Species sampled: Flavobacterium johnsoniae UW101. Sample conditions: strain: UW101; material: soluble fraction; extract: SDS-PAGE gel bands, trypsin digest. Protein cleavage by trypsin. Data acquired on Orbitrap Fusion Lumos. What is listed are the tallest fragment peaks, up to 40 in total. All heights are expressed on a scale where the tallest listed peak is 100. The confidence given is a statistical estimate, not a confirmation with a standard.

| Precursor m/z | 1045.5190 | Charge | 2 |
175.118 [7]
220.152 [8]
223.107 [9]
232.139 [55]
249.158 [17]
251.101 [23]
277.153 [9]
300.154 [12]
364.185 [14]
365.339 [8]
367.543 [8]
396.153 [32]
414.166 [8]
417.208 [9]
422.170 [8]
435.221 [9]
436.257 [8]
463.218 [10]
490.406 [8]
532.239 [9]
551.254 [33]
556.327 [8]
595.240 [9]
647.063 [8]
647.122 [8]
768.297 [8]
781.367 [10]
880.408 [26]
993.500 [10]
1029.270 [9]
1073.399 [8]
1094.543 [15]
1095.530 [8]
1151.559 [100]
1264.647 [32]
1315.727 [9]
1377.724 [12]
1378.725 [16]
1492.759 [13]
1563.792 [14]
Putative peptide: YSYLADLIGTISLEGFDGR, firm, 99%
PTMs: none | Theoretical neutral mass: 2089.0368 Da | Error: -6.4 ppm | Bond coverage: 13 of 18 | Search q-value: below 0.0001 | From protein: Histidine ammonia-lyase (Fjoh_2576, A5FGR0) | Organism: Flavobacterium johnsoniae | Neutral mass: 2089.023 Da | Order taken from the database: Y1-S2, S12-E14, G15-D17
Marked peaks:
175.12 → y(1)
223.11 → a(2)
232.14 → y(2)
249.16 → int. YL-CO
251.10 → b(2)
277.15 → int. YL
300.15 → int. LAD
364.19 → int. SYL
396.15 → b(3)-H2O
414.17 → b(3)
435.22 → int. SYLA
463.22 → int. YLAD
551.25 → y(5)
880.41 → y(8)
993.50 → y(9)
1094.54 → y(10)
1151.56 → y(11)
1264.65 → y(12)
1377.72 → y(13)
1378.73 → y(13) M+1
1492.76 → y(14)
1563.79 → y(15)